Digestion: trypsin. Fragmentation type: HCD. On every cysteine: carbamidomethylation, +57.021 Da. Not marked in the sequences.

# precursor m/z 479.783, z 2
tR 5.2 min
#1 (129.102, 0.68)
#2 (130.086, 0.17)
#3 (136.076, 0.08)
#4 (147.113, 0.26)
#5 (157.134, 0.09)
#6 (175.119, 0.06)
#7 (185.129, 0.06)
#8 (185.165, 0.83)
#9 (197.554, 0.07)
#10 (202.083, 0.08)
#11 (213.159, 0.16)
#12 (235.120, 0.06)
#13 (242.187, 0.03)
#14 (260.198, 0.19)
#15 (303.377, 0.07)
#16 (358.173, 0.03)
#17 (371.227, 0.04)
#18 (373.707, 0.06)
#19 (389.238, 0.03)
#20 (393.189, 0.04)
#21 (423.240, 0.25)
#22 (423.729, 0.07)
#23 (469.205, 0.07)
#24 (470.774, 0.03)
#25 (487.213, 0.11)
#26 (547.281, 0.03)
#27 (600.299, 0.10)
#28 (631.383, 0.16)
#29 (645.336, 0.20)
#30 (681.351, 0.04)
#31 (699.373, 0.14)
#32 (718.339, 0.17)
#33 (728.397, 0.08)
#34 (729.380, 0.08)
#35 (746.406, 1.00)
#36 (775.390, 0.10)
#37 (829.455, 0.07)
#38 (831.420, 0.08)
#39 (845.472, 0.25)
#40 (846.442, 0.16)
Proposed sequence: LVDNKELK (almost certain)
Molecular formula: C42H75N11O14
Calculated monoisotopic mass: 957.5495 Da
Intensity explained: 73%
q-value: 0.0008
Measured neutral mass: 957.551 Da
Order not shown by the fragments: N4-K5
Ions assigned:
y6 746.406
a2 185.165
y1-H2O 129.102
y1 147.113
y7 845.472
y7++ 423.240
y2 260.198
y1-NH3 130.086
y5 631.383
b2 213.159
b6 699.373
internal DNKE 487.213
y6-H2O 728.397
y6-NH3 729.380
y6++ 373.707
b6-H2O 681.351
y3-H2O 371.227
parent-H2O++ 470.774
y3 389.238
y2-H2O 242.187
internal DNK 358.173